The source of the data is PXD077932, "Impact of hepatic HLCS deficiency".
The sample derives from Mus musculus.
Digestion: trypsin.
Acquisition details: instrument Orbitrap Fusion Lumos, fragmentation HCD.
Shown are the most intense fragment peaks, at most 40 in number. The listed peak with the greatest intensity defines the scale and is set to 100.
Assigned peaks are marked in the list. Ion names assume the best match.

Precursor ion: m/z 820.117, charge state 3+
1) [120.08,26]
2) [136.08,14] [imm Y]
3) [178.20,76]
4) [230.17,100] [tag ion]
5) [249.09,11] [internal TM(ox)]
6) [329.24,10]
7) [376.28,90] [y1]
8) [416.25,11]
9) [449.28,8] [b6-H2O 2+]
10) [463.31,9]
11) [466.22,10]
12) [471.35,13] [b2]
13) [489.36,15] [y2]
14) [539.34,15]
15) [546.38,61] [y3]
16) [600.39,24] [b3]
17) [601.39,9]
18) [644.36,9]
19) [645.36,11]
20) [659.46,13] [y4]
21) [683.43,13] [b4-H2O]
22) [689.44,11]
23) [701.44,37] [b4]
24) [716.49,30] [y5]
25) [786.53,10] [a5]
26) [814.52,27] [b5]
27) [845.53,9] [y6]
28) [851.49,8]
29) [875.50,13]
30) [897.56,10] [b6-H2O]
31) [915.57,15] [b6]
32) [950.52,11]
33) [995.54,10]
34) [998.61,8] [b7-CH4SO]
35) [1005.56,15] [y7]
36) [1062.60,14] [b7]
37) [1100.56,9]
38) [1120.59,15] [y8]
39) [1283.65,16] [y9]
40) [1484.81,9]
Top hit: K(tmt)IETITM(ox)IYDC(cam)EGLGLK(tmt) (98%)
Mods: a TMT 6/10/11-plex tag on K1, oxidation on M7, carbamidomethylation on C11 and a TMT 6/10/11-plex tag on K17; Chemical formula: C103[13C]8H186N22[15N]2O33S2; Calculated monoisotopic mass: 2457.3265 Da; Bond coverage: 15 of 16; Protein match: SEC14-like protein 2 (Sec14l2, Q99J08); Location: 145-161; Organism: Mus musculus; Precursor neutral mass: 2457.329 Da; Residues whose order the peaks leave open: K1-I2